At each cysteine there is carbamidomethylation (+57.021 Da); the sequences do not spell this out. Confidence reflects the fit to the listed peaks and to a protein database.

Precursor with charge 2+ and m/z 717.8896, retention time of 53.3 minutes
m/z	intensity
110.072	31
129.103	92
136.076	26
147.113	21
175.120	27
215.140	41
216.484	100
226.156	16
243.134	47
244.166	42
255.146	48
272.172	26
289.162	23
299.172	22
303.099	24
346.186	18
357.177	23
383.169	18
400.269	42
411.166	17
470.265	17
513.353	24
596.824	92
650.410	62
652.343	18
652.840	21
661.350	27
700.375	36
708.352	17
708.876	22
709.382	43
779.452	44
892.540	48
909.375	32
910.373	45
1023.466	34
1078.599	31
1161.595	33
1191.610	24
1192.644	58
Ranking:
- LENGELEHIRPK: firm, 99%
Mods: none; Chemical formula: C62H103N19O20; Calculated monoisotopic mass: 1433.7627 Da; Mass error: +1.4 ppm; Intensity explained: 61%; From protein: Platelet-activating factor acetylhydrolase IB subunit alpha1 (PAFAH1B3, Q15102); Location: 84-95; Organism: Homo sapiens; Precursor neutral mass: 1433.765 Da; Residues whose order the peaks leave open: G4-E5
Labelled peaks:
129.10 → y1-H2O
596.82 → y10++
650.41 → y5
1192.64 → y10
892.54 → y7
243.13 → b2
779.45 → y6
709.38 → precursor-NH3++
244.17 → y2
400.27 → y3
215.14 → a2
110.07 → imm(H)
1078.60 → y9
661.35 → y11++
1191.61 → b10
513.35 → y4
357.18 → b3
708.88 → precursor-H2O++
652.84 → y11-NH3++
147.11 → y1
652.34 → y11-H2O++
226.16 → y2-H2O

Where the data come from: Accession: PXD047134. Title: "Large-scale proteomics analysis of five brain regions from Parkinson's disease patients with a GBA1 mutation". organism=Homo sapiens. Sample details: material: brain tissue; clinical group: idiopathic Parkinson's disease. Proteolysis: trypsin. Run on Q Exactive HF, fragmented with HCD.